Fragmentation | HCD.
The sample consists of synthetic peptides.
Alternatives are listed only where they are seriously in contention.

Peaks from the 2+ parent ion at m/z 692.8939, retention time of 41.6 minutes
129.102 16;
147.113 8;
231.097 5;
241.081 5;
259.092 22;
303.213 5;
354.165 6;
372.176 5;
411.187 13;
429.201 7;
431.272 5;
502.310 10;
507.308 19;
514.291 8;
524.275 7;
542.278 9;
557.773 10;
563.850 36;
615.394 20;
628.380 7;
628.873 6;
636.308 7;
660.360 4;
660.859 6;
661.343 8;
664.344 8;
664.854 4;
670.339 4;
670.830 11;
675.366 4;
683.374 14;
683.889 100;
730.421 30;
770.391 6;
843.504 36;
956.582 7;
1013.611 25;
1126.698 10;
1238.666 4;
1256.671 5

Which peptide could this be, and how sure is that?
{"EELGLLDLAQRK": "very high"}

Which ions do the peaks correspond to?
{"147.113": "y1", "303.213": "y2", "431.272": "y3", "502.310": "y4", "615.394": "y5", "730.421": "y6", "843.504": "y7", "956.582": "y8", "1013.611": "y9", "507.308": "y9++", "1126.698": "y10", "563.850": "y10++", "259.092": "b2", "372.176": "b3", "429.201": "b4", "542.278": "b5", "770.391": "b7", "1238.666": "b11", "129.102": "y1-H2O", "241.081": "b2-H2O", "354.165": "b3-H2O", "411.187": "b4-H2O", "524.275": "b5-H2O", "231.097": "a2", "514.291": "a5", "683.889": "parent-H2O++"}

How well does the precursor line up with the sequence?
Expected m/z 692.8934; deviation +0.8 ppm.

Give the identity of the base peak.
That's parent-H2O++ at m/z 683.889, in other words the whole peptide after loss of water.

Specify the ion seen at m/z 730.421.
The peak at m/z 730.421 is y6: the last 6 residues (DLAQRK), charge 1+.